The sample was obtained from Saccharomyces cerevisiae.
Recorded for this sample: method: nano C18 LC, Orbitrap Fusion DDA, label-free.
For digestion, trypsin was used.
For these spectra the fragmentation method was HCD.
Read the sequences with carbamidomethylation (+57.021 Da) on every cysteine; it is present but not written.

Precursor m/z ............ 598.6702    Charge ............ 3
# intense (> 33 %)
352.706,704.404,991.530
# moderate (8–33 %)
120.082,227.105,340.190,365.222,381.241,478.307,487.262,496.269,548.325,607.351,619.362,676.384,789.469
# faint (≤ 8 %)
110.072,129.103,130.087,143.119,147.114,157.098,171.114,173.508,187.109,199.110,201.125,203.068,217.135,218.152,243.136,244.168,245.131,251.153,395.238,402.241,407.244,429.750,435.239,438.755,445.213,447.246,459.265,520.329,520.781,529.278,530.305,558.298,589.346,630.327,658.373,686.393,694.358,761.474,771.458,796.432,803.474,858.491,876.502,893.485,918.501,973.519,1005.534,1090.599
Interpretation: SPIHLAGLSDVPEIFAK 0.99
Chemical formula: C83H132N20O24
Matched intensity: 86%
Bonds covered: 13 of 16
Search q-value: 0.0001
Protein: Alcohol dehydrogenase 5 (ADH5, P38113)
Position in protein: 319-335
Protein's organism: Saccharomyces cerevisiae
Observed mass: 1792.989 Da
Labelled peaks: H immonium (110.07); F immonium (120.08); y1-H2O (129.10); y1-NH3 (130.09); internal-GL-CO (143.12); y1 (147.11); a2 (157.10); internal-GL (171.11); internal-PE-CO (199.11); y2-NH3 (201.13); internal-SD (203.07); y2 (218.15); internal-PE (227.11); internal-EI (243.14); internal-IH (251.15); internal-PEI (340.19); y6^2 (352.71); y3 (365.22); b8^2 (395.24); y7^2 (402.24); a4 (407.24); b9-H2O^2 (429.75); b4 (435.24); b9^2 (438.76); y4 (478.31); b10-H2O^2 (487.26); b10^2 (496.27); a5 (520.33); b5 (548.33); internal-PEIFA (558.30); y5-H2O (589.35); y5 (607.35); b6 (619.36); b7-H2O (658.37); b7 (676.38); y6-H2O (686.39); y6 (704.40); a8 (761.47); b8-H2O (771.46); b8 (789.47); y7 (803.47); b9-H2O (858.49); b9 (876.50); y8 (918.50); b10-H2O (973.52); b10 (991.53); y9 (1005.53); b11 (1090.60)